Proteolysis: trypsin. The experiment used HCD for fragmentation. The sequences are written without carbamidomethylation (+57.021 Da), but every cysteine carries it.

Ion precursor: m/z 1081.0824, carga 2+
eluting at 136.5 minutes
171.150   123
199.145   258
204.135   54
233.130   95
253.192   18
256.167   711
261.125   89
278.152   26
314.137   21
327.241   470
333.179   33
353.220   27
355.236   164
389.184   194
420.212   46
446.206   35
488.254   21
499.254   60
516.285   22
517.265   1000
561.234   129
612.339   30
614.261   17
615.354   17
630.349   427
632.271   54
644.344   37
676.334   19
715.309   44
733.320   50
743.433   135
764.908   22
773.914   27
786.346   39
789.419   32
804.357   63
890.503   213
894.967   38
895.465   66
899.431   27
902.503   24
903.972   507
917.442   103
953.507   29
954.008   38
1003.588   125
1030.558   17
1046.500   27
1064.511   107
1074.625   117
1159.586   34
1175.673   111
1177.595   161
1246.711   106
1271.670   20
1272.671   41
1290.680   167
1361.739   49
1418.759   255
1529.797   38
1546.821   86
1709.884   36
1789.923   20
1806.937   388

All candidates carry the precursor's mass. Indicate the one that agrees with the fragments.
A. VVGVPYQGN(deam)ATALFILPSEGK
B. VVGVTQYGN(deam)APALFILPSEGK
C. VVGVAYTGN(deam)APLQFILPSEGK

Option A. b and y ions with a match: 23 for A, 18 for B and 15 for C.

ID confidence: 99%
Ions assigned: {"a2": 171.15, "b2": 199.15, "y2": 204.14, "PY-CO internal": 233.13, "b3": 256.17, "PY internal": 261.13, "PSE internal": 314.14, "a4": 327.24, "y3": 333.18, "VGVP internal": 353.22, "b4": 355.24, "PYQ internal": 389.18, "y4": 420.21, "PYQG internal": 446.21, "VPYQ internal": 488.25, "y5-H2O": 499.25, "y5": 517.27, "PYQGN(deam) internal": 561.23, "y6-H2O": 612.34, "b6": 615.35, "y6": 630.35, "PYQGN(deam)A internal": 632.27, "y7": 743.43, "y15-H2O++": 764.91, "y15++": 773.91, "y8": 890.50, "y17-H2O++": 894.97, "y17-NH3++": 895.47, "y17++": 903.97, "y18++": 953.51, "y18++ M+1": 954.01, "y9": 1003.59, "y10": 1074.63, "y11": 1175.67, "y12": 1246.71, "b13": 1271.67, "y13": 1361.74, "y15-NH3": 1529.80, "y15": 1546.82, "y16": 1709.88, "y17-NH3": 1789.92, "y17": 1806.94}